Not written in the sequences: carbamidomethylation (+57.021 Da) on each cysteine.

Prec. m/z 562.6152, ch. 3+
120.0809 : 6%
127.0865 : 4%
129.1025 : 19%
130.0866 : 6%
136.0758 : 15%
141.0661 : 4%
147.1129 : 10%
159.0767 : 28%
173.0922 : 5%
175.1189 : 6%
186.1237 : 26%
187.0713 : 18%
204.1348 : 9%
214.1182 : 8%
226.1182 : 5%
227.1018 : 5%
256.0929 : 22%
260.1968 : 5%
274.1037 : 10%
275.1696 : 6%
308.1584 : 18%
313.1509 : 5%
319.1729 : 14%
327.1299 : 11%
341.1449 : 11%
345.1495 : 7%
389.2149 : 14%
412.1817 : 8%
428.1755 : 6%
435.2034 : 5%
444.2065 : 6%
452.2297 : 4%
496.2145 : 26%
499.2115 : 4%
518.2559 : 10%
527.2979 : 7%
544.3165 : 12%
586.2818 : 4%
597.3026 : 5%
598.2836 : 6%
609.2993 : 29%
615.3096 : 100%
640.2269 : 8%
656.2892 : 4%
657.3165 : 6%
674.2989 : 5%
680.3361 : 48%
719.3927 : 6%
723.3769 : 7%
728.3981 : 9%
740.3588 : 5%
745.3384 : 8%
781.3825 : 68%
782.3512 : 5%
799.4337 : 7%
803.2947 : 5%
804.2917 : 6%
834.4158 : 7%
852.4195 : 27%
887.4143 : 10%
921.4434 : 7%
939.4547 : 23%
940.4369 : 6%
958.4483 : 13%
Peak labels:
147.11 → y1
204.13 → y2
275.17 → y3
389.21 → y4
518.26 → y5
615.31 → y6
308.16 → y6++
728.40 → y7
799.43 → y8
214.12 → b2
586.28 → b5
657.32 → b6
887.41 → b8
444.21 → b8++
958.45 → b9
129.10 → y1-H2O
130.09 → y1-NH3
597.30 → y6-H2O
598.28 → y6-NH3
740.36 → b7-H2O
435.20 → b8-H2O++
940.44 → b9-H2O
186.12 → a2
341.14 → internal PEN
412.18 → internal PENA
Peptide: NVDKEATEALPENAGK
Confidence: almost certain, 99%
Matched intensity: 40%; Backbone bonds with an ion: 11 of 15; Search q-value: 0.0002; Taxon: Segatella baroniae; Order taken from the database: N1-V2, D3-E5, T7-E8

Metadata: The sample was taken from Segatella baroniae B14. Recorded for this sample: strain: B14; material: cells; medium: M2-B. The peptides come from proteins digested with trypsin. Mass spectrometer Q Exactive HF, fragmentation HCD.